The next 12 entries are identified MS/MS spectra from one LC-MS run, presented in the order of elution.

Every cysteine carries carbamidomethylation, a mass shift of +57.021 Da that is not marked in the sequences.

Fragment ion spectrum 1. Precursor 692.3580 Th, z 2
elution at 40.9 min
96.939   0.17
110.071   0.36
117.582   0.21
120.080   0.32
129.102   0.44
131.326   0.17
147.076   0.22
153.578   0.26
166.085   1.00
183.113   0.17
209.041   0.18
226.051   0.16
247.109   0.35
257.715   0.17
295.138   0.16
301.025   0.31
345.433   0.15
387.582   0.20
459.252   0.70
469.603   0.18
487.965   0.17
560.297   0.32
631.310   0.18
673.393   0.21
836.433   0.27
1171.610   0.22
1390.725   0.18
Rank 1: VM[Oxidation]TSIYLTPSQK
Match confidence: strong
Explained intensity: 29%
Bond coverage: 4 of 11
Assignments: 459.252 [y(4)] | 560.297 [y(5)] | 673.393 [y(6)] | 247.109 [b(2)] | 129.102 [y(1)-18] | 183.113 [b(2)-64]

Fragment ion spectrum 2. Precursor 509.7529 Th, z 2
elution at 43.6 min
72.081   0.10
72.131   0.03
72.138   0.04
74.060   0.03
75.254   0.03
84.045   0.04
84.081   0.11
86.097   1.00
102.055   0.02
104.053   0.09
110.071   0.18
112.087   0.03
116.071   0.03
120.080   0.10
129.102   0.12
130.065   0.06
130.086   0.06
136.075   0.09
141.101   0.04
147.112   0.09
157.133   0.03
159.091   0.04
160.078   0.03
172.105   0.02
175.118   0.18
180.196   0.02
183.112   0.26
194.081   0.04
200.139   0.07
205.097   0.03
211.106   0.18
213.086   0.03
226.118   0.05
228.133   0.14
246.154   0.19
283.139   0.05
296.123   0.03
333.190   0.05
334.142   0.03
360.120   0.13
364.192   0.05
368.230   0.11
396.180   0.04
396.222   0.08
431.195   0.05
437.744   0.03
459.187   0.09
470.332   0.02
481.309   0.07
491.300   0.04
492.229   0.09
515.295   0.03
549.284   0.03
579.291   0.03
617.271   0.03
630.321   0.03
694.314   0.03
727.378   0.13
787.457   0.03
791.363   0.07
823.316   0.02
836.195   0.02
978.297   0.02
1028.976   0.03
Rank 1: LNPDM[Oxidation]VWK
Match confidence: very strong
Explained intensity: 48%
Bond coverage: 5 of 7
Assignments: 147.112 [y(1)] | 333.190 [y(2)] | 579.291 [y(4)] | 694.314 [y(5)] | 791.363 [y(6)] | 228.133 [b(2)] | 129.102 [y(1)-18] | 130.086 [y(1)-17] | 515.295 [y(4)-64] | 630.321 [y(5)-64] | 211.106 [b(2)-17] | 200.139 [a(2)] | 360.120 [internal PDM[Oxidation]] | 459.187 [internal PDM[Oxidation]V] | 72.081 [Imm-V] | 84.081 [Imm-K-17] | 86.097 [Imm-L/I] | 104.053 [Imm-M] | 159.091 [Imm-W]

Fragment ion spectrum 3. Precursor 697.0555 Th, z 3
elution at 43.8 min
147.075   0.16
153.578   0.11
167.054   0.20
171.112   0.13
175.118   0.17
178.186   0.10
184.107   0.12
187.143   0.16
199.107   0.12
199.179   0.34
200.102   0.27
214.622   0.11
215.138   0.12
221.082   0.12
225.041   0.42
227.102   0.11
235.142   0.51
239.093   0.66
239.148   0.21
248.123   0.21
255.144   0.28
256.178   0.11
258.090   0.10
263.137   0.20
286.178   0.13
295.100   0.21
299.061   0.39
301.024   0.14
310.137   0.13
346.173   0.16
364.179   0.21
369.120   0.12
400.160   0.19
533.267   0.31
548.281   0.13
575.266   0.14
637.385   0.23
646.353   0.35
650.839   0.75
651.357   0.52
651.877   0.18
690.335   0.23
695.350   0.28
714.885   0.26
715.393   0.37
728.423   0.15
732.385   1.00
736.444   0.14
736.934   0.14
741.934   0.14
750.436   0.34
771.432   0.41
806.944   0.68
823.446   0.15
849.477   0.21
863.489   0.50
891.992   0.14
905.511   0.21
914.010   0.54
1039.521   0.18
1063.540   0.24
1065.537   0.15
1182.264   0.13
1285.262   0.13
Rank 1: YVTLALKPAYRPSAQASPR
Match confidence: strong
Explained intensity: 30%
Bond coverage: 7 of 18
Assignments: 175.118 [y(1)] | 650.839 [y(12)^2] | 714.885 [y(13)^2] | 771.432 [y(14)^2] | 806.944 [y(15)^2] | 863.489 [y(16)^2] | 914.010 [y(17)^2] | 263.137 [b(2)] | 255.144 [y(2)-17] | 346.173 [b(3)-18] | 235.142 [a(2)] | 715.393 [y(13)^2 iso1]

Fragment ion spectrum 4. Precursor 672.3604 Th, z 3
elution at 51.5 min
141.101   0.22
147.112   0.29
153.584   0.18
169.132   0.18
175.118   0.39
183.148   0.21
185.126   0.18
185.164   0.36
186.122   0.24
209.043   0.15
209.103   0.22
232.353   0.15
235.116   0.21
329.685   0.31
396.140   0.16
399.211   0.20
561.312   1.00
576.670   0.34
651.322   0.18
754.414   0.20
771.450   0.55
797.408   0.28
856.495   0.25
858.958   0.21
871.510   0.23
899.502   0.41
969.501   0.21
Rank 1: RFVTGPLQFATPEHTSVK
Match confidence: strong
Explained intensity: 49%
Bond coverage: 7 of 17
Assignments: 147.112 [y(1)] | 797.408 [y(7)] | 399.211 [y(7)^2] | 969.501 [y(9)] | 561.312 [b(5)] | 329.685 [b(6)^2] | 771.450 [b(7)] | 899.502 [b(8)] | 754.414 [b(7)-17] | 871.510 [a(8)]

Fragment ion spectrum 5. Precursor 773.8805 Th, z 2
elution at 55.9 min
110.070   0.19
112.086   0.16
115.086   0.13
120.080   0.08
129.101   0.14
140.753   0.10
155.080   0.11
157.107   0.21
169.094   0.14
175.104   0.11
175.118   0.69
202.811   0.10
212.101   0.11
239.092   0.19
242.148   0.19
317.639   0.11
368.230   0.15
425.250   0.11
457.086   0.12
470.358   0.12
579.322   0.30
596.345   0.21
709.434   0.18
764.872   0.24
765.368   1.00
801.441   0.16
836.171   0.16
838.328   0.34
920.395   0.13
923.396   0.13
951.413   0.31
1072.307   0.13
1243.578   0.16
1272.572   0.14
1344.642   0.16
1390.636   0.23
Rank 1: RFGCGMEIPGGPLR
Match confidence: strong
Explained intensity: 63%
Bond coverage: 5 of 13
Assignments: 175.118 [y(1)] | 596.345 [y(6)] | 709.434 [y(7)] | 1243.578 [y(12)] | 1390.636 [y(13)] | 838.328 [b(7)] | 951.413 [b(8)] | 157.107 [y(1)-18] | 368.230 [y(3)-17] | 425.250 [y(4)-17] | 579.322 [y(6)-17] | 764.872 [prec-18^2] | 765.368 [prec-17^2] | 155.080 [internal PG] | 212.101 [internal PGG] | 112.086 [Imm-R-17] | 120.080 [Imm-F]

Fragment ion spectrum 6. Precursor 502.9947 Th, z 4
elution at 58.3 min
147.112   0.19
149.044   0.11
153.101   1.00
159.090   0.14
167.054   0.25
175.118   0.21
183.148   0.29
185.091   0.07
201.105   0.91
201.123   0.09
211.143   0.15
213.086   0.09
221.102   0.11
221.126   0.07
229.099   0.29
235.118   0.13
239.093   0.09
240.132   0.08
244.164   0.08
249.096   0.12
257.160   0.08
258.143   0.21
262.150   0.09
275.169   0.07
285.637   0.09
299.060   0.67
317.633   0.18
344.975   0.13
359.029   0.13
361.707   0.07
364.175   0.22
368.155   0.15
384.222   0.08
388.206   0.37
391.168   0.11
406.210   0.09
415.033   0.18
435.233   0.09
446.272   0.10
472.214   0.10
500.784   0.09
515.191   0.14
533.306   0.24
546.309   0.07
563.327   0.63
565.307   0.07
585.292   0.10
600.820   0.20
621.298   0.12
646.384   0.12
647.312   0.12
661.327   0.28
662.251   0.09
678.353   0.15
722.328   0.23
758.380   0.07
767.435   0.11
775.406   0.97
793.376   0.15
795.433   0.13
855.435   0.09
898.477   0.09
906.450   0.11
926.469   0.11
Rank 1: TEHM[Oxidation]FFAEDRIPIMQK
Match confidence: strong
Explained intensity: 14%
Bond coverage: 9 of 15
Assignments: 147.112 [y(1)] | 275.169 [y(2)] | 406.210 [y(3)] | 500.784 [y(8)^2] | 565.307 [y(9)^2] | 600.820 [y(10)^2] | 368.155 [b(3)] | 515.191 [b(4)] | 662.251 [b(5)] | 257.160 [y(2)-18] | 258.143 [y(2)-17] | 213.086 [b(2)-18] | 249.096 [b(4)-18^2] | 793.376 [b(13)-18^2]

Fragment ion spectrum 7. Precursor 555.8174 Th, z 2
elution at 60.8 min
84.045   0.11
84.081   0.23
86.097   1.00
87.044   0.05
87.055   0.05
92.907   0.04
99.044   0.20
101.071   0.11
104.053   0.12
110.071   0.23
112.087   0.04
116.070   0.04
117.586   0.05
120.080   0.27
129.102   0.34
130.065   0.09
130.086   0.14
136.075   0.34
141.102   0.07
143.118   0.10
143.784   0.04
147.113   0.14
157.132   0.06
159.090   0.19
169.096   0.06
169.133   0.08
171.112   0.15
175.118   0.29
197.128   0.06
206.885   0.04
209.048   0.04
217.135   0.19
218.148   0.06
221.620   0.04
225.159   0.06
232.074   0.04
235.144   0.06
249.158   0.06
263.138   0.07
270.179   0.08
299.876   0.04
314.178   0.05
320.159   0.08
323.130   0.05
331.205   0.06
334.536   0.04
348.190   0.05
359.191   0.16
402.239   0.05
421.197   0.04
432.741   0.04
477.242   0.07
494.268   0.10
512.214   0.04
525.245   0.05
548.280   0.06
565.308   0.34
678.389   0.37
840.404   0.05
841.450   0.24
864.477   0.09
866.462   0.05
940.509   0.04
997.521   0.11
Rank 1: LGVYLAYGVR
Match confidence: very strong
Explained intensity: 47%
Bond coverage: 7 of 9
Assignments: 175.118 [y(1)] | 331.205 [y(3)] | 494.268 [y(4)] | 565.308 [y(5)] | 678.389 [y(6)] | 841.450 [y(7)] | 940.509 [y(8)] | 171.112 [b(2)] | 270.179 [b(3)] | 314.178 [y(3)-17] | 477.242 [y(4)-17] | 548.280 [y(5)-17] | 143.118 [a(2)] | 235.144 [internal VY-28] | 263.138 [internal VY] | 320.159 [internal GVY] | 348.190 [internal YLA] | 86.097 [Imm-L/I] | 112.087 [Imm-R-17] | 136.075 [Imm-Y]

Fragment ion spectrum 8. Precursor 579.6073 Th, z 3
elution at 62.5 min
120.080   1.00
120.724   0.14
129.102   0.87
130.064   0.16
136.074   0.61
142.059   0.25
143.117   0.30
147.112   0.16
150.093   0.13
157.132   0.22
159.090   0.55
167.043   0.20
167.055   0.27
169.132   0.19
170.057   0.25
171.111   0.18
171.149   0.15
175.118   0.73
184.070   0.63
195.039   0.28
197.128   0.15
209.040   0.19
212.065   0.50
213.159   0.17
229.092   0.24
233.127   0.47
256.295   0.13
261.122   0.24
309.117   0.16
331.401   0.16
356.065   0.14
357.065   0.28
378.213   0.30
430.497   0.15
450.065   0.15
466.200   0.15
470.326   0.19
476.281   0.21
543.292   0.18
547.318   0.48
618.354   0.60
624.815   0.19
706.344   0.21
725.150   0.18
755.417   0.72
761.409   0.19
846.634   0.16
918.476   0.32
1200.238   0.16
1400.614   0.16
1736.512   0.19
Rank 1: NNPYSGWYHAATTVR
Match confidence: very strong
Explained intensity: 39%
Bond coverage: 9 of 14
Assignments: 175.118 [y(1)] | 476.281 [y(4)] | 547.318 [y(5)] | 618.354 [y(6)] | 755.417 [y(7)] | 378.213 [y(7)^2] | 918.476 [y(8)] | 624.815 [y(11)^2] | 706.344 [y(12)^2] | 229.092 [b(2)] | 212.065 [b(2)-17] | 309.117 [b(3)-17] | 136.074 [Imm-Y] | 159.090 [Imm-W]

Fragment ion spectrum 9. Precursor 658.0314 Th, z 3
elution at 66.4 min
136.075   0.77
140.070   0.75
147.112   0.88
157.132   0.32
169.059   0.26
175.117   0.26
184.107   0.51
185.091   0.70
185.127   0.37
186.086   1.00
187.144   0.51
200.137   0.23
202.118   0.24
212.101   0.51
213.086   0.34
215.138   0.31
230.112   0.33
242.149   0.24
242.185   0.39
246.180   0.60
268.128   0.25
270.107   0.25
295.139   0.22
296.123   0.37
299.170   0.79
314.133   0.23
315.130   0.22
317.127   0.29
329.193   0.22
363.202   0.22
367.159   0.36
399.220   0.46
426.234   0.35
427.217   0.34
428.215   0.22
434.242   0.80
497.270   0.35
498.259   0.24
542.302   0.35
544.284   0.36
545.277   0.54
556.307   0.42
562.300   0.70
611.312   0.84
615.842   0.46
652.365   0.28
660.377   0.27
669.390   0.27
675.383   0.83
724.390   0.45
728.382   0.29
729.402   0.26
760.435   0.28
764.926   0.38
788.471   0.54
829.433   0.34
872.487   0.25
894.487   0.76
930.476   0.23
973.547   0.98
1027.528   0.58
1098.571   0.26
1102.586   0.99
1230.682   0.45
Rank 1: QTTLANLKEGQLIQGMVK
Match confidence: very strong
Explained intensity: 56%
Bond coverage: 12 of 17
Assignments: 147.112 [y(1)] | 246.180 [y(2)] | 434.242 [y(4)] | 562.300 [y(5)] | 675.383 [y(6)] | 788.471 [y(7)] | 973.547 [y(9)] | 1102.586 [y(10)] | 1230.682 [y(11)] | 615.842 [y(11)^2] | 729.402 [y(13)^2] | 764.926 [y(14)^2] | 230.112 [b(2)] | 545.277 [y(5)-17] | 212.101 [b(2)-18] | 213.086 [b(2)-17] | 314.133 [b(3)-17] | 426.234 [b(4)-18] | 427.217 [b(4)-17] | 497.270 [b(5)-18] | 498.259 [b(5)-17] | 611.312 [b(6)-18] | 724.390 [b(7)-18] | 202.118 [a(2)] | 186.086 [internal AN] | 187.144 [internal TL-28] | 215.138 [internal TL] | 242.149 [internal QL] | 242.185 [internal LK] | 315.130 [internal EGQ] | 317.127 [internal QGM]
Likely interfering peptide: LANEGEHGSNAGPPGDLYVAITVKPHPIFQR, charge 5, m/z 657.74; its peaks: 175.117 [y(1)] | 185.127 [b(2)] | 299.170 [b(3)] | 428.215 [b(4)] | 660.377 [y(5)] | 894.487 [y(7)]

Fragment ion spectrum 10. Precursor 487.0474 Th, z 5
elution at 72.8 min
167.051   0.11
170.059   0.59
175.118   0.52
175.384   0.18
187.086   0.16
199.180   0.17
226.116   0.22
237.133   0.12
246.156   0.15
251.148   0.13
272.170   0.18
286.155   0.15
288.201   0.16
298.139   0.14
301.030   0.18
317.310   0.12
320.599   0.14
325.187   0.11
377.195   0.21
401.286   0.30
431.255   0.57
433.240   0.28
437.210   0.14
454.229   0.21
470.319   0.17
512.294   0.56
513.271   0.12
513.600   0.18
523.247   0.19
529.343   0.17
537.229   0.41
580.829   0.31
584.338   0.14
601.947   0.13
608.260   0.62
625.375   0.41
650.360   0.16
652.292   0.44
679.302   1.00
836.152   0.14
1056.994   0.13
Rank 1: VWGEGYALEEHALDVHIHSLR
Match confidence: strong
Explained intensity: 29%
Bond coverage: 8 of 20
Assignments: 175.118 [y(1)] | 288.201 [y(2)] | 512.294 [y(4)] | 625.375 [y(5)] | 431.255 [y(7)^2] | 580.829 [y(10)^2] | 433.240 [y(11)^3] | 286.155 [b(2)] | 437.210 [internal HALD]

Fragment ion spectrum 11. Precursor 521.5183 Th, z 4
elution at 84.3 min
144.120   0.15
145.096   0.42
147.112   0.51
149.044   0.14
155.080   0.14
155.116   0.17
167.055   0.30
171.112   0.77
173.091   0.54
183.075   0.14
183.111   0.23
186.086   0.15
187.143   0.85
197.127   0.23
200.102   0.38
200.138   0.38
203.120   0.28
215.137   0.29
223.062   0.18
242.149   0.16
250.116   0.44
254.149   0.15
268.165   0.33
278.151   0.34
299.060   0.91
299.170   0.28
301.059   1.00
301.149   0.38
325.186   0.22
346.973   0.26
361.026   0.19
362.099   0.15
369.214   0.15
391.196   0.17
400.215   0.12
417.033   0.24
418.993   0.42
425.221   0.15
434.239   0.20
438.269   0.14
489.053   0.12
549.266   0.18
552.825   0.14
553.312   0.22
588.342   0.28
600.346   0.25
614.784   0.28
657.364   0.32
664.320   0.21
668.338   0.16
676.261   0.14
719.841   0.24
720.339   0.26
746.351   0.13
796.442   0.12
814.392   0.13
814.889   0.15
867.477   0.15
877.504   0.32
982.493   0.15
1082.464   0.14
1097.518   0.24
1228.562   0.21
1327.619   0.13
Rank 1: GLATITAQVMDDAKDKFMK
Match confidence: very strong
Explained intensity: 37%
Bond coverage: 14 of 18
Assignments: 147.112 [y(1)] | 278.151 [y(2)] | 425.221 [y(3)] | 553.312 [y(4)] | 668.338 [y(5)] | 796.442 [y(6)] | 867.477 [y(7)] | 434.239 [y(7)^2] | 982.493 [y(8)] | 1097.518 [y(9)] | 549.266 [y(9)^2] | 1228.562 [y(10)] | 614.784 [y(10)^2] | 1327.619 [y(11)] | 664.320 [y(11)^2] | 814.392 [y(14)^2] | 171.112 [b(2)] | 242.149 [b(3)] | 719.841 [y(12)-17^2] | 325.186 [b(4)-18] | 438.269 [b(5)-18] | 299.170 [internal AQV] | 301.149 [internal TAQ] | 362.099 [internal MDD] | 391.196 [internal DKF] | 400.215 [internal TAQV] | 720.339 [y(12)-17^2 iso1] | 814.889 [y(14)^2 iso1]

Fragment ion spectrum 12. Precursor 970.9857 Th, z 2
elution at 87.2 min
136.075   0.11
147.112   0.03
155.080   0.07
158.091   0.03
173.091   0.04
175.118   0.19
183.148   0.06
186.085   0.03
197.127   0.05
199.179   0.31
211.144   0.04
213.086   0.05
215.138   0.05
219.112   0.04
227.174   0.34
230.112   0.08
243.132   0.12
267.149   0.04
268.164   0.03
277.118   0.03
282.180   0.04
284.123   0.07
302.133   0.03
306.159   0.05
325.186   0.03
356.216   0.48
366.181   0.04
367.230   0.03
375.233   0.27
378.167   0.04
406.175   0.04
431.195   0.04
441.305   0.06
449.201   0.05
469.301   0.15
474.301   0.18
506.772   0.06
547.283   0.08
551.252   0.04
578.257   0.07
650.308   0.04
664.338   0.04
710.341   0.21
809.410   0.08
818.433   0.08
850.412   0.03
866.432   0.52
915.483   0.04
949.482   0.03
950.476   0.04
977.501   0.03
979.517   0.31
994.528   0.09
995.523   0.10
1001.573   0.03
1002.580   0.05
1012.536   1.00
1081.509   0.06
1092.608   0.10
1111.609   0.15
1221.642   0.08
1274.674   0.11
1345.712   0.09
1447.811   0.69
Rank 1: ATEFFAYVPPGTADSVLR
Match confidence: very strong
Explained intensity: 36%
Bond coverage: 11 of 17
Assignments: 175.118 [y(1)] | 474.301 [y(4)] | 818.433 [y(8)] | 915.483 [y(9)] | 1012.536 [y(10)] | 506.772 [y(10)^2] | 1111.609 [y(11)] | 1274.674 [y(12)] | 1345.712 [y(13)] | 173.091 [b(2)] | 302.133 [b(3)] | 449.201 [b(4)] | 158.091 [y(1)-17] | 994.528 [y(10)-18] | 155.080 [b(2)-18] | 284.123 [b(3)-18] | 431.195 [b(4)-18] | 578.257 [b(5)-18] | 230.112 [internal GTA] | 366.181 [internal FFA] | 378.167 [internal TEF] | 136.075 [Imm-Y] | 995.523 [y(10)-18 iso1]

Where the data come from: Source species: Nitrospira moscoviensis. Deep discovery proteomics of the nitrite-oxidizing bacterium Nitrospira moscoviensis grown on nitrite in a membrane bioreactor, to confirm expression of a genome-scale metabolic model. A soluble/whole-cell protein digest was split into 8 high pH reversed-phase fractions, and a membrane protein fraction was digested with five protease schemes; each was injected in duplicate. Sample conditions: run type: fraction series; strain: M-1; genome: NZ_CP011801.1; material: cells; medium: NOB mineral salts medium with nitrite; setting: membrane bioreactor, steady state; extract: soluble protein fraction, high pH reversed-phase fractionated; fraction: high pH fraction 6. Proteins were digested with trypsin. Measurements were performed with Q Exactive as the instrument.